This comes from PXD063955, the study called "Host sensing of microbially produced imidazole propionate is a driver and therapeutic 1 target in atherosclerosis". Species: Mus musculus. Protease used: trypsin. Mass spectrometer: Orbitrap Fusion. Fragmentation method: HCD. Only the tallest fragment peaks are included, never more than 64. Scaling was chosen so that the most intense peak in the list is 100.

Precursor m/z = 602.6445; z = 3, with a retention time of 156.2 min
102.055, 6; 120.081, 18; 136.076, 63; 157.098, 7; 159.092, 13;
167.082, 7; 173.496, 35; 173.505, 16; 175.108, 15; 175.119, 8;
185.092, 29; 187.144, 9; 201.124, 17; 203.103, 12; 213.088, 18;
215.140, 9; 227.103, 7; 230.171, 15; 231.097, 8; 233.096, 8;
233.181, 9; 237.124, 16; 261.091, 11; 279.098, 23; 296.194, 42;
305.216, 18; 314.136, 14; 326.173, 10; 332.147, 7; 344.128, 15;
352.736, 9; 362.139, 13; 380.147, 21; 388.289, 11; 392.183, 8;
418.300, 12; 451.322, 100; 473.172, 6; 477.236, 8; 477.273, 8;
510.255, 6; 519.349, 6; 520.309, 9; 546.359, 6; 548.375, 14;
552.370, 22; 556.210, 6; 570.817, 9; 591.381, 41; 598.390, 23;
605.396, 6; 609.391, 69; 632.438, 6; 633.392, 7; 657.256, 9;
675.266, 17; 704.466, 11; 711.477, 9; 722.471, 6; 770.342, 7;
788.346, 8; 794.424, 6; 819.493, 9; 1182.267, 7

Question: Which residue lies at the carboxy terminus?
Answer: K, lysine.

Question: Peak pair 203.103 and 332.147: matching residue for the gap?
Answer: Here the gap is 129.044, a match for glutamate (E) with its residue mass of 129.043.

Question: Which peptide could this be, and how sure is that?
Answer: TTEMETIYDLGTK(+304.21)
Probability correct: 99%

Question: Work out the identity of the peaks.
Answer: [(102.055, "imm(E)"), (136.076, "imm(Y)"), (175.108, "a2"), (185.092, "b2-H2O"), (187.144, "TI-CO internal"), (203.103, "b2"), (213.088, "TE-H2O internal"), (215.140, "TI internal"), (231.097, "TE internal"), (233.096, "EM-CO internal"), (261.091, "EM internal"), (279.098, "YD internal"), (296.194, "y3-H2O 2+"), (305.216, "cleaved tag"), (314.136, "b3-H2O"), (332.147, "b3"), (344.128, "TEM-H2O internal"), (352.736, "y4-H2O 2+"), (362.139, "TEM internal"), (392.183, "IYD internal"), (451.322, "y1"), (552.370, "y2"), (591.381, "y3-H2O"), (609.391, "y3"), (675.266, "b6-H2O"), (704.466, "y4-H2O"), (722.471, "y4"), (788.346, "b7-H2O"), (819.493, "y5-H2O")]